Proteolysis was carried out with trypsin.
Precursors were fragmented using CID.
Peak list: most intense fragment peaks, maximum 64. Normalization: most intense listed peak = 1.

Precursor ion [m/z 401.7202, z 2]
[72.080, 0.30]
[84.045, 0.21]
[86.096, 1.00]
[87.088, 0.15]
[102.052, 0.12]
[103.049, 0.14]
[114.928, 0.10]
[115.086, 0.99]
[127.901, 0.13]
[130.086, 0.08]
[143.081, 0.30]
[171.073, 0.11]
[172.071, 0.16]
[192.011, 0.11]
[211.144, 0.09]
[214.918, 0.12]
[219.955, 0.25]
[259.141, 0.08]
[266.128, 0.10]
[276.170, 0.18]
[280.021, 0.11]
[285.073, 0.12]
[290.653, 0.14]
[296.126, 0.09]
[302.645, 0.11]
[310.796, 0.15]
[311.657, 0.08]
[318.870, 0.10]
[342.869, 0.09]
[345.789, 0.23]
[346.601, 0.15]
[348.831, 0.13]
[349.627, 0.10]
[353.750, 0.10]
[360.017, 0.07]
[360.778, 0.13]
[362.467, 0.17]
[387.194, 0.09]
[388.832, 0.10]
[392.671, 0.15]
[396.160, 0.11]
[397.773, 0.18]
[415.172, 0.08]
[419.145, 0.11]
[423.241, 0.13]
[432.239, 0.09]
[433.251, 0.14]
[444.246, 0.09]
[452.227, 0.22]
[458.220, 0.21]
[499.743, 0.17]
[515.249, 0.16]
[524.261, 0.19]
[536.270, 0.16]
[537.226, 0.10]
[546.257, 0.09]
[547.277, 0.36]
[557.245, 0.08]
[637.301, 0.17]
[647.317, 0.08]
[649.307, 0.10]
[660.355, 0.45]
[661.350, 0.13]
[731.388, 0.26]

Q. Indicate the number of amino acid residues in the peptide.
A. Peptide length = 8 residues.

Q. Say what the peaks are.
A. 432.239: y4, 547.277: y5 +D, 660.355: y6 +L, 731.388: y7 +A, 143.081: b2 +AA, 130.086: y1-NH3, 115.086: a2, 72.080: Imm-V, 86.096: Imm-L/I

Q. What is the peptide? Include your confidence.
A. AALDDAVK (0.95)

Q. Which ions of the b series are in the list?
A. b2.